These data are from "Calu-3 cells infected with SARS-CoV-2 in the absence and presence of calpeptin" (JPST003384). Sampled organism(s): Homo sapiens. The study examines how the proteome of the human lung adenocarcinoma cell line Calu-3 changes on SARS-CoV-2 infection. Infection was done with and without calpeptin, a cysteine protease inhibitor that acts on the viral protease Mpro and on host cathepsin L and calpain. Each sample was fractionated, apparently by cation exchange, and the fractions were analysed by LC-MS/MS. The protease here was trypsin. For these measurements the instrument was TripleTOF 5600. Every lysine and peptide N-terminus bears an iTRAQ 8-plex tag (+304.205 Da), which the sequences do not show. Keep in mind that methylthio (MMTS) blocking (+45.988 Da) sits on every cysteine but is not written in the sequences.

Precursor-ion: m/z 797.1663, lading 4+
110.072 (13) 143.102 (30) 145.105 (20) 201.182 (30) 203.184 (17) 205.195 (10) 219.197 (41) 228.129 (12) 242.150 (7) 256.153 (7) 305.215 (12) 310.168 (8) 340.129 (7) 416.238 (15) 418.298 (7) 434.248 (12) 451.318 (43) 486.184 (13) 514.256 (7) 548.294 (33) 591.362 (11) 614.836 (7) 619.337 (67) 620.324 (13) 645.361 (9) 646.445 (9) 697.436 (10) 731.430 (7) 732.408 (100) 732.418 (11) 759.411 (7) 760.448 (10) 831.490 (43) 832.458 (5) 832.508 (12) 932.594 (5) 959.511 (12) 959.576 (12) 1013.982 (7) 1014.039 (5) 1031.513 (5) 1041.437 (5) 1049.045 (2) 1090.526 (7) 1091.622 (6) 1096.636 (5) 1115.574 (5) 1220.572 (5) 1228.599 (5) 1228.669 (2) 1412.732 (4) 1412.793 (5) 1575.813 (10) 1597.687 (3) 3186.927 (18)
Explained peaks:
451.318: y1 +K
1096.636: y7
434.248: b1 +E
548.294: b2 +N
619.337: b3 +A
732.418: b4 +L
831.490: b5 +V
110.072: imm H
305.215: intact tag
First choice: ENALVQMADGNQAQLAMSHLNGHK
Chance of being right: 90%
Modifications: only the fixed ones
Formula: C120[13C]14H221N41[15N]2O42S2
Calculated monoisotopic mass: 3184.6331 Da
Error: +0.9 ppm
Backbone bonds with an ion: 7 of 23
Protein match: Polypyrimidine tract-binding protein 1 (PTBP1, P26599)
Precursor neutral mass: 3184.636 Da
Order not shown by the fragments: Q6-M17, S18-H23